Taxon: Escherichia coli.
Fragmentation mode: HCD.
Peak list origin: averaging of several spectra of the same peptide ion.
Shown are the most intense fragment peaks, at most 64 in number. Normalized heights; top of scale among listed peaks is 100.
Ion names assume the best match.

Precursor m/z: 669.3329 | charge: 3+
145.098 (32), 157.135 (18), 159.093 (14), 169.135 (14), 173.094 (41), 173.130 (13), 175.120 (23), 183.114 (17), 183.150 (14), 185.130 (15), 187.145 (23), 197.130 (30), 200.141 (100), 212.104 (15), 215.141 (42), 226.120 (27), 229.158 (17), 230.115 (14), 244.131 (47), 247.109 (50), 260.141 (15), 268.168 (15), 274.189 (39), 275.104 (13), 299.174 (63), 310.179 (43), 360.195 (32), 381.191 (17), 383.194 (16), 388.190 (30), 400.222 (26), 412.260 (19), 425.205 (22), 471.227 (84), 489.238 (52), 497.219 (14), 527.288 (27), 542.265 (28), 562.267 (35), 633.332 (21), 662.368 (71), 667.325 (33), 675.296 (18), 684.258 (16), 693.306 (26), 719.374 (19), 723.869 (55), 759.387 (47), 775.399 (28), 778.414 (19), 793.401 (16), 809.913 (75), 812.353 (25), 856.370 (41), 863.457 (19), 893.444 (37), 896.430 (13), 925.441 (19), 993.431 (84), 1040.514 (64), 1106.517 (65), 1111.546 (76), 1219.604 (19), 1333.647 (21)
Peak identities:
| m/z | ion |
|---|---|
| 310.18 | y2 |
| 425.21 | y3 |
| 562.27 | y4 |
| 693.31 | y5 |
| 856.37 | y6 |
| 993.43 | y7 |
| 497.22 | y7^2+ |
| 1106.52 | y8 |
| 1219.60 | y9 |
| 1333.65 | y10 |
| 667.33 | y10^2+ |
| 723.87 | y11^2+ |
| 759.39 | y12^2+ |
| 809.91 | y13^2+ |
| 275.10 | b2 |
| 388.19 | b3 |
| 489.24 | b4 |
| 675.30 | y5-H2O |
| 471.23 | b4-H2O |
| 542.27 | b5-H2O |
| 247.11 | a2 |
| 360.20 | a3 |
| 145.10 | int. TA-CO |
| 157.14 | int. AL-CO |
| 173.09 | int. TA |
| 185.13 | int. AL |
| 187.15 | int. IT-CO |
| 197.13 | int. IT-H2O |
| 215.14 | int. IT |
| 244.13 | int. DK |
| 299.17 | int. ALN |
| 381.19 | int. HDK |
| 400.22 | int. TALN |
| 412.26 | int. ALNI |
Top candidate: Q[Gln->pyro-Glu]YITALNIIHYMHDKY
P(correct): 0.99
Other contenders: none found
Elemental formula: C94H136N22O25S | Calculated mass: 2004.9768 Da | Intensity explained: 60% | Cleavages seen: 13 of 15 | Protein: Formate acetyltransferase 1 (pflB, P09373) | Position in protein: 490-505 | Organism: Escherichia coli | Residues whose order the peaks leave open: Q1-Y2, K15-Y16